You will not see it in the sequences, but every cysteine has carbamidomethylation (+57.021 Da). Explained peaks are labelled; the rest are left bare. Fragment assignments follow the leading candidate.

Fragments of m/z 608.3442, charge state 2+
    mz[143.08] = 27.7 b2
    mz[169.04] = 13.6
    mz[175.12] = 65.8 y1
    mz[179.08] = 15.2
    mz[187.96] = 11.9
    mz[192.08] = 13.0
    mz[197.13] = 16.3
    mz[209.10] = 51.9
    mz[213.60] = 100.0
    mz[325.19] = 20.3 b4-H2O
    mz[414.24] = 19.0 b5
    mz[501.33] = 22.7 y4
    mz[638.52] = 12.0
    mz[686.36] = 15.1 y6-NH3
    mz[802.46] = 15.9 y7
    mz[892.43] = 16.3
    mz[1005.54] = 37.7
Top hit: AAVTAVSDAVRR (prob. 0.90)
PTMs: none
Formula: C50H90N18O17
Monoisotopic mass: 1214.6731 Da
Intensity explained: 39%
Backbone bonds with an ion: 4 of 11
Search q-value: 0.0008
From protein: Chaperone protein ClpB (clpB, P9WPD1)
Protein positions: 577-588
Taxon: Mycobacterium tuberculosis
Measured neutral mass: 1214.674 Da
Order not fixed by the main ion series: V3-A5, V6-D8, A9-R11

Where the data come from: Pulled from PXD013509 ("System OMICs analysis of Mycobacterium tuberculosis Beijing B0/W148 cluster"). Source organism: Mycobacterium tuberculosis. Digested with trypsin. Instrument = Q Exactive.